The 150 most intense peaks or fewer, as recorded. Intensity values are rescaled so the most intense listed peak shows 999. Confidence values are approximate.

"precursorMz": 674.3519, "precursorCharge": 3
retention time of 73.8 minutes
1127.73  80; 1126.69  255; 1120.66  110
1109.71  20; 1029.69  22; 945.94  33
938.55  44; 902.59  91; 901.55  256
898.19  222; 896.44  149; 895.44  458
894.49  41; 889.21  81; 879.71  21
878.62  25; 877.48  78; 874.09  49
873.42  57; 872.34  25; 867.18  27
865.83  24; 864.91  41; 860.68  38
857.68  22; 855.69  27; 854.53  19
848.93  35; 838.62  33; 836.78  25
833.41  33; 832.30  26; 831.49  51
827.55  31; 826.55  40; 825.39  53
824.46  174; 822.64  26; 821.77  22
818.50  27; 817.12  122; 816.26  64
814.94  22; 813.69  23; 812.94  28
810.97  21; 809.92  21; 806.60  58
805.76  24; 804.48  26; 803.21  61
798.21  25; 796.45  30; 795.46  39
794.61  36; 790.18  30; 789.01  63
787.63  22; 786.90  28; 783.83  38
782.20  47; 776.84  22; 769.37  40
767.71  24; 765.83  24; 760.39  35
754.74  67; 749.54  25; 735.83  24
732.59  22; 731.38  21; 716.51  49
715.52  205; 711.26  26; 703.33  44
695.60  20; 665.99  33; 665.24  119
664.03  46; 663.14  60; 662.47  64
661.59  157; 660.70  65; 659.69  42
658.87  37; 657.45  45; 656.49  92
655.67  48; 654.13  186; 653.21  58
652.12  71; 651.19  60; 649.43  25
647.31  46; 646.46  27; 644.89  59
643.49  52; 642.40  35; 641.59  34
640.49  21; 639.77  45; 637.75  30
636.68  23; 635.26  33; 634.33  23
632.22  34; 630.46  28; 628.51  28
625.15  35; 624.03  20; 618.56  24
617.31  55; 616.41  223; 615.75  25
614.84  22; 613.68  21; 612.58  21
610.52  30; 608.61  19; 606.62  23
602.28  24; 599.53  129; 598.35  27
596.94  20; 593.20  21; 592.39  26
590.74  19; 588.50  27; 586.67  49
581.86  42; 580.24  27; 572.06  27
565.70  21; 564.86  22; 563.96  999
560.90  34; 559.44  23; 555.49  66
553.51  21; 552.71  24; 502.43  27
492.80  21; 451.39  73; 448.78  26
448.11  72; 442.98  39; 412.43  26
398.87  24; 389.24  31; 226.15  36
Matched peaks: 502.43 is y4; 616.41 is y5; 715.52 is y6; 901.55 is y7; 1029.69 is y8; 1126.69 is y9; 563.96 is y9^2+; 599.53 is y10^2+; 898.19 is y15^2+; 824.46 is b7; 895.44 is b8; 1120.66 is b10; 654.13 is b11^2+; 817.12 is b14^2+; 889.21 is y15-18^2+; 617.31 is y5 13C; 716.51 is y6 13C; 825.39 is b7 13C; 896.44 is b8 13C; 902.59 is y7 13C; 1127.73 is y9 13C
Putative IDs:
1. LIESAM[Oxidation]YAPQWVNIIEK 99%
Modifications: oxidation on M6; Chemical formula: C93H145N21O27S; Precursor error: -0.0 ppm; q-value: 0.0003

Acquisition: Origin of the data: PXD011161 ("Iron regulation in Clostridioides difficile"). The sample under study is from Clostridioides difficile 050-P50-2011. The study examines how Clostridioides difficile adapts to iron limitation and what role the ferric uptake regulator Fur plays, using transcriptomics, proteomics and metabolomics. Wild type and a fur mutant were grown in minimal medium with low (0.2 µM) or high (15 µM) iron and harvested in exponential phase. Cells lysed by sonication in urea/thiourea/CHAPS buffer, acetone precipitation, SDS-PAGE with lanes cut into 10 slices, in-gel trypsin digestion; nanoLC (self-packed C18, 80 min acetic acid/acetonitrile gradient) on an Orbitrap Elite. The enzyme used for digestion was trypsin. Peptides were fragmented with CID and the spectra were recorded on LTQ Orbitrap Elite. MS2 resolution: low (0.5 m/z tolerance).